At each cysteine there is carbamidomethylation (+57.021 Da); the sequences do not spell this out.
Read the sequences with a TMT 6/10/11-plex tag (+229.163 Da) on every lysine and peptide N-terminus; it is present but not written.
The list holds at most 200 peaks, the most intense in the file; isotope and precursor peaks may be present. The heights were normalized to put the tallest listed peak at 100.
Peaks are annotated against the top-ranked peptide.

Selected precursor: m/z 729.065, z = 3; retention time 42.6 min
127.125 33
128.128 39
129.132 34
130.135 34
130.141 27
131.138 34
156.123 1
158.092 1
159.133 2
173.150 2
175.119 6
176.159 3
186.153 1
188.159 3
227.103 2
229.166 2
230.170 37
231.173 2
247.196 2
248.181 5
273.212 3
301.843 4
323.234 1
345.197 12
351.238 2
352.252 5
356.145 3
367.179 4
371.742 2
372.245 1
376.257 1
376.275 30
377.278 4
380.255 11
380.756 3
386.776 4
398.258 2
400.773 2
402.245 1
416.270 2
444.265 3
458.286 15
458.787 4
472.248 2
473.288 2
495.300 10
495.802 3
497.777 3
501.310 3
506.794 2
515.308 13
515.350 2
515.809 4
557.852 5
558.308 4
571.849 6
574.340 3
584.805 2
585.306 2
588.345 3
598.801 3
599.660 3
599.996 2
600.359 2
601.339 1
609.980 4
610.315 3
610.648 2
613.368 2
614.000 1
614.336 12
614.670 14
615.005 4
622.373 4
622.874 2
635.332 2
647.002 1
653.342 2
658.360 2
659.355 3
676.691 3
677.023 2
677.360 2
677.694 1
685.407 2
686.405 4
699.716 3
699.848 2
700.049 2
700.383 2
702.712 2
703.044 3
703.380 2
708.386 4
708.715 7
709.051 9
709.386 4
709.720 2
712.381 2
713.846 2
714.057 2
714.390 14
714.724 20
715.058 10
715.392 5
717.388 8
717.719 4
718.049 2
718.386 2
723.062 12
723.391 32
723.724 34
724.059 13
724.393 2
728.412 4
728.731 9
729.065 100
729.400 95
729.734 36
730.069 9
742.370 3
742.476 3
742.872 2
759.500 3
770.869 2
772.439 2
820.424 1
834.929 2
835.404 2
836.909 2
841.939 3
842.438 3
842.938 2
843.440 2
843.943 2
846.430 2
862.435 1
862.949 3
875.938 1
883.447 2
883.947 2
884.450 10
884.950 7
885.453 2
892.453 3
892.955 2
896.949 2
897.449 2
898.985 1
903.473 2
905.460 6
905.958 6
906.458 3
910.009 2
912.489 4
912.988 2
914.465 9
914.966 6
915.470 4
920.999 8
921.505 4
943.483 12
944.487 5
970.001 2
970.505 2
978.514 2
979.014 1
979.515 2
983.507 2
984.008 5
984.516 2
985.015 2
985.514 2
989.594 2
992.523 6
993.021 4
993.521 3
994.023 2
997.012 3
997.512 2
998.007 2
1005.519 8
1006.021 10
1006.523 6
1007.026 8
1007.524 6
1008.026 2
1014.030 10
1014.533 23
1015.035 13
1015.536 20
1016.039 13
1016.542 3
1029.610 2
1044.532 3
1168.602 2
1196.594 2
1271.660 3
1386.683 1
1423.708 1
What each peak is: y1 at 376.28, y3 2+ at 323.23, y4 at 759.50, y4 2+ at 380.26, y6 at 989.59, y6 2+ at 495.30, y14 2+ at 921.00, y14 3+ at 614.34, b1 at 345.20, b2 at 444.27, b3 at 558.31, b4 at 659.36, b5 at 772.44, b9 at 1196.59, b14 2+ at 905.46, y2-NH3 at 515.35, y4-NH3 at 742.48, y4-NH3 2+ at 371.74, y13-NH3 2+ at 862.95, y14-NH3 2+ at 912.49, b14-NH3 2+ at 896.95, a2 at 416.27, a9 at 1168.60, prec-H2O 3+ at 723.06, prec-NH3 3+ at 723.39, prec 3+ at 729.07, tag ion at 230.17, reporter ion at 127.13, reporter ion at 128.13, reporter ion at 129.13, reporter ion at 130.14, reporter ion at 130.14, reporter ion at 131.14, tag ion isotope at 231.17, y4-NH3 2+ isotope at 372.25, y1 isotope at 377.28, y4 2+ isotope at 380.76, y6 2+ isotope at 495.80, y14 3+ isotope at 614.67, y14 3+ 2nd isotope at 615.01, prec-NH3 3+ isotope at 723.72, prec-NH3 3+ 2nd isotope at 724.06, prec-NH3 3+ 3rd isotope at 724.39, prec 3+ isotope at 729.40, prec 3+ 2nd isotope at 729.73, prec 3+ 3rd isotope at 730.07, b14-NH3 2+ isotope at 897.45, b14 2+ isotope at 905.96, b14 2+ 2nd isotope at 906.46, y14-NH3 2+ isotope at 912.99, y14 2+ isotope at 921.51
Proposed peptide: DVNTLTTAETENLRK with a sodium ion in place of a proton (+21.982 Da) (unlocalised), probability 0.90
Precursor neutral mass: 2184.173 Da

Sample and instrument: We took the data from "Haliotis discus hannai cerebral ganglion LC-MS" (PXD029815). This one is from Haliotis discus hannai. Experimental condition: run type: fraction series; material: cerebral ganglion; time of day: 00:00 (group D) and 12:00 (group L) mixed in TMT set. The proteins were cleaved with trypsin. Instrument = LTQ FT; fragmentation = HCD.